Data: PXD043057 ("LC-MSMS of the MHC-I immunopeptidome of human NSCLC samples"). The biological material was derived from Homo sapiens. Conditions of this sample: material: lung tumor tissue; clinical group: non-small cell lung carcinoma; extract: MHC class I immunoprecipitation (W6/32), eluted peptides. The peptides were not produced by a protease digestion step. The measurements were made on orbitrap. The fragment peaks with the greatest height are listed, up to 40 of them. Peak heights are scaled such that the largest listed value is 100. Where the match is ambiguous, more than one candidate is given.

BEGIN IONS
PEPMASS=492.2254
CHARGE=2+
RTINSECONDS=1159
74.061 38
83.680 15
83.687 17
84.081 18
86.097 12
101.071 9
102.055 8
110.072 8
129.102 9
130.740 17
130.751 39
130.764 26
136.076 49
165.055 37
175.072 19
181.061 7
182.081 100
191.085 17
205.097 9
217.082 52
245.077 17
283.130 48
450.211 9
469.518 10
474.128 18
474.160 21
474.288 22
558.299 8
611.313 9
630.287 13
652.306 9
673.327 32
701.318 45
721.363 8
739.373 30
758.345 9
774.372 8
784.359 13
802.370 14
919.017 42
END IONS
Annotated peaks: immonium T (74.061), immonium Q (101.071), immonium E (102.055), immonium Y (136.076), y1 (182.081), a2 (217.082), b2 (245.077), y2 (283.130), y5 (611.313), b5 (630.287), a6 (673.327), b6 (701.318), y6-H2O (721.363), y6 (739.373), a7 (774.372), b7-H2O (784.359), b7 (802.370)
Likeliest peptide: DEQRTATY
Certainty: 0.99
Error: +0.7 ppm
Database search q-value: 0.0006
Observed mass: 982.436 Da
Residues whose order the peaks leave open: D1-E2, R4-T5